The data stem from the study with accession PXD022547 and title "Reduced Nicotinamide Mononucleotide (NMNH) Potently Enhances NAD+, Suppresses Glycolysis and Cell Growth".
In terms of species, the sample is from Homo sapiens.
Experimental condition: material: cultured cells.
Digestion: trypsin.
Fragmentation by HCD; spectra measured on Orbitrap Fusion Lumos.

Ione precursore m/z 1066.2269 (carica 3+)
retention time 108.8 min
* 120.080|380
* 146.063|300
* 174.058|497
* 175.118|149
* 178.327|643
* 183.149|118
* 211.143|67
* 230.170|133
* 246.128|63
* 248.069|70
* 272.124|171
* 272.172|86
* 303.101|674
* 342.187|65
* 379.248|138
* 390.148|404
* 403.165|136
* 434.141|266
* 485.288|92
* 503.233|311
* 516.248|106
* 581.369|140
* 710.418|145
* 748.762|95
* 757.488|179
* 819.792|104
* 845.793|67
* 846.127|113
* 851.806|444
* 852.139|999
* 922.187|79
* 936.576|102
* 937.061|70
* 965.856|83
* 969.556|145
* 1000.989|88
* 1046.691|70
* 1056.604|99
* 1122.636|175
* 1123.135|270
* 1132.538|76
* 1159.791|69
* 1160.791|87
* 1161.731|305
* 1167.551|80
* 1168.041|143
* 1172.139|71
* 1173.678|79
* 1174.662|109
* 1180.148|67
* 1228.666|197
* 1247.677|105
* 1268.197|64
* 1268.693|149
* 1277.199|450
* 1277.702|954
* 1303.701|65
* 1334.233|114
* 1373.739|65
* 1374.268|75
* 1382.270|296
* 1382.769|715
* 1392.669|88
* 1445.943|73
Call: [+42.0106]-MEMPLPPDDQELRNVIDK[+229.1629]LAQFVAR
Probability: 90%
Next best: none
Formula: C138[13C]4H231N36[15N]O42S2 | Monoisotopic mass: 3195.6623 Da | Error: -1.1 ppm | Explained intensity: 50% | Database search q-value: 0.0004 | Protein: Calcium homeostasis endoplasmic reticulum protein (CHERP, Q8IWX8) | Position in protein: 1-25 | Taxon: Homo sapiens | Observed mass: 3195.659 Da | Residues whose order the peaks leave open: P4-L5, D9-E11, L12-D17, K18-A24
Peak annotations: 175.118 -> y1; 1161.731 -> y8; 581.369 -> y8++; 936.576 -> y14++; 1122.636 -> y17++; 1180.148 -> y18++; 1228.666 -> y19++; 1277.199 -> y20++; 1382.270 -> y22++; 174.058 -> b1; 303.101 -> b2; 434.141 -> b3; 1056.604 -> y16-NH3++; 1268.197 -> y20-H2O++; 1268.693 -> y20-NH3++; 146.063 -> a1; 342.187 -> MPL internal; 120.080 -> imm. F; 230.170 -> whole tag; 1123.135 -> y17++ M+1; 1277.702 -> y20++ M+1; 1382.769 -> y22++ M+1